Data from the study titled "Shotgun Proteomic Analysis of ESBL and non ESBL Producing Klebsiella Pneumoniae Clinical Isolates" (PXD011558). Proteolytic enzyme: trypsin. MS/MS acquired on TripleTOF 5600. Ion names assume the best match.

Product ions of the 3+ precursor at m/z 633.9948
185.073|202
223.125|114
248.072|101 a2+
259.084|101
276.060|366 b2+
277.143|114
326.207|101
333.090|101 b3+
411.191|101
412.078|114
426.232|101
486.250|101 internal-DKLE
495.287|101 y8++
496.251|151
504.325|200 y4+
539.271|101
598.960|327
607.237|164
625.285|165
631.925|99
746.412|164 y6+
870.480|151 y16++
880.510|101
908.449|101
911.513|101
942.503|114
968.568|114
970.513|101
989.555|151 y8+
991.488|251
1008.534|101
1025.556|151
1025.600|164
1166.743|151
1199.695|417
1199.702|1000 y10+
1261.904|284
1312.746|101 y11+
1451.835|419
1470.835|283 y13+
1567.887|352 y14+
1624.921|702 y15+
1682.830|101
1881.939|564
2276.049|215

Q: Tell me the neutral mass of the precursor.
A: 1898.963 Da, the result of (m/z minus 1.00728) times 3.

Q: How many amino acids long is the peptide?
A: The peptide has 17 residues.

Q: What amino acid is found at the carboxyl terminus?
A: Lysine, symbol K.

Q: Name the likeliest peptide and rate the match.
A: C[+57.0215]DGPSALPLDKLEPFLK (confidence 0.99)